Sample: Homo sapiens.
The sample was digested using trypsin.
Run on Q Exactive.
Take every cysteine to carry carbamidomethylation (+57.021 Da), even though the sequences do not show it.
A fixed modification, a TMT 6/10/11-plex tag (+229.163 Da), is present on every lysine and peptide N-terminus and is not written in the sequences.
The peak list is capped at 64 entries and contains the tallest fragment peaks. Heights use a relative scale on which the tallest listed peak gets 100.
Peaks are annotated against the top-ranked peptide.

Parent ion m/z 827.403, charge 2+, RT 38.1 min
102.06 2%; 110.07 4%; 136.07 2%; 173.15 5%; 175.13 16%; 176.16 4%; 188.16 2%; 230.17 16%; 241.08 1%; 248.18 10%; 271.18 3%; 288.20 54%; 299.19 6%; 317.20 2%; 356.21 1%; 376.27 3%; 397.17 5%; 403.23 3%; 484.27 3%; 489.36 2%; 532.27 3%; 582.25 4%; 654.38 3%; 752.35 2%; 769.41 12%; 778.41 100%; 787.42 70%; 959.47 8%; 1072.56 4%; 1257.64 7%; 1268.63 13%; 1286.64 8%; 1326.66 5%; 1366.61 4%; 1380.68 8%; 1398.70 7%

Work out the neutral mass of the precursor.
First m/z − 1.00728, then × 2: 1652.791 Da.

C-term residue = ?
R (arginine).

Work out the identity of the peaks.
102.06 → imm. E
230.17 → cleaved tag
271.18 → y2-17
288.20 → y2
356.21 → b2-98
397.17 → b1
403.23 → y3
484.27 → b3-98
532.27 → y4
582.25 → b3
654.38 → b5-98
752.35 → b5
778.41 → precursor-98^2
959.47 → y8
1072.56 → y9
1257.64 → y11
1268.63 → b10-98
1366.61 → b10

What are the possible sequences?
S(ph)GQLGIQEEDLR - very high

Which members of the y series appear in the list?
y2, y3, y4, y8, y9 and y11.